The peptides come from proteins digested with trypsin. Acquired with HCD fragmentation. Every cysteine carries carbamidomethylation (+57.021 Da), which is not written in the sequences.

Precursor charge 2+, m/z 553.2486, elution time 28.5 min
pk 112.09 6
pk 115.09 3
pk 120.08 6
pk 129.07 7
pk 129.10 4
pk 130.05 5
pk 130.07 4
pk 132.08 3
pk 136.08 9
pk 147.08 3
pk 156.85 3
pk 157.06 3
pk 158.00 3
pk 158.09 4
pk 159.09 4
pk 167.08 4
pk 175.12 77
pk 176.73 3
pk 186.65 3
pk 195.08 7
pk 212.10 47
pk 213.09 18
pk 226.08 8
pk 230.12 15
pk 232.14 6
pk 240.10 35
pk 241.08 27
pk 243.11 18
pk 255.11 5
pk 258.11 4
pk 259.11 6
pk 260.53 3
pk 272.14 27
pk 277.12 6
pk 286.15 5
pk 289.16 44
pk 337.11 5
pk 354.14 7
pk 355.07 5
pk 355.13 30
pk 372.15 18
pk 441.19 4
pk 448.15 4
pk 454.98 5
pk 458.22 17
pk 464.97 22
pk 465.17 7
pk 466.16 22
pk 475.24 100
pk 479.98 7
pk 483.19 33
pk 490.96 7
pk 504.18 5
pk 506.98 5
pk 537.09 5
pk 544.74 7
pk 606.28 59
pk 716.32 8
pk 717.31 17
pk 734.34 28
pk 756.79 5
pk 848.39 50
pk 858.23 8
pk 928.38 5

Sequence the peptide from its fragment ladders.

The neutral mass of the precursor (m/z 553.2486, 2+) is 1104.483 Da.

In the y series, reading runs from the C-terminus and begins at water plus a proton (19.018):
y1 175.12: +156.10 = R
y2 289.16: +114.04 = N
y3 475.24: +186.08 = W
y4 606.28: +131.04 = M
y5 734.34: +128.06 = Q
y6 848.39: +114.05 = N
Gap between the last y ion and the whole peptide (MH+): 257.10 = possibly A + W, or C(+57.02) + P, or E + Q (order not shown)

The b ions, taken from the N-terminus, build up from a proton (1.007):
b2 258.11: +257.10 = possibly A + W, or C(+57.02) + P, or E + Q (order not shown)
b3 372.15: +114.04 = N

That gives <257.10>NQMWNR; these steps do not settle the rest.

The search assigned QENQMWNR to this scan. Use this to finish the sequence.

QE accounts for the 257.10 gap (calc. 257.101).
Calculated mass 1104.477 Da; observed 1104.483 Da.

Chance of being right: 99%
What each peak is:
112.09 imm. R-17
158.09 y(1)-17
159.09 imm. W
175.12 y(1)
230.12 a(2)
240.10 b(2)-18
241.08 b(2)-17
243.11 int. NQ
258.11 b(2)
272.14 y(2)-17
289.16 y(2)
354.14 b(3)-18
355.13 b(3)-17
372.15 b(3)
458.22 y(3)-17
475.24 y(3)
483.19 b(4)-17
544.74 prec-17^2
606.28 y(4)
717.31 y(5)-17
734.34 y(5)
848.39 y(6)